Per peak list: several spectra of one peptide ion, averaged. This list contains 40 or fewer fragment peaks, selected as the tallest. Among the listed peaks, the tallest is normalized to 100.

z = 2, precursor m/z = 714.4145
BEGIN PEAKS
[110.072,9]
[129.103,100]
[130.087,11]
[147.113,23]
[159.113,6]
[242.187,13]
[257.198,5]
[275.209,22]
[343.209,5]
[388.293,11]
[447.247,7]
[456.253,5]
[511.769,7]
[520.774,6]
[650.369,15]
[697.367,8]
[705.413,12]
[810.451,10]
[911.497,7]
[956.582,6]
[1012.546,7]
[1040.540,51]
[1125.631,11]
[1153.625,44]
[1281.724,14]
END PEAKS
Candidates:
#1 SVREPQLTELKK, 99%
PTMs: none
Chemical formula: C62H110N18O20
Intensity explained: 94%
Bond coverage: 8 of 11
Protein match: tRNA-modifying protein YgfZ (ygfZ, P0ADE8)
Position in protein: 89-100
Taxon: Escherichia coli
Order taken from the database: S1-R3, P5-Q6
Peak identities:
BEGIN PEAKS
[110.072,9] (?)
[129.103,100] (y1-H2O)
[130.087,11] (y1-NH3)
[147.113,23] (y1)
[159.113,6] (a2)
[242.187,13] (LK internal)
[257.198,5] (y2-H2O)
[275.209,22] (y2)
[343.209,5] (b3)
[388.293,11] (y3)
[447.247,7] (b8-H2O++)
[456.253,5] (b8++)
[511.769,7] (b9-H2O++)
[520.774,6] (b9++)
[650.369,15] (?)
[697.367,8] (b6)
[705.413,12] (precursor-H2O++)
[810.451,10] (b7)
[911.497,7] (b8)
[956.582,6] (y8)
[1012.546,7] (a9)
[1040.540,51] (b9)
[1125.631,11] (a10)
[1153.625,44] (b10)
[1281.724,14] (b11)
END PEAKS

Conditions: Sampled organism(s): Escherichia coli. Fragment ions were generated by HCD.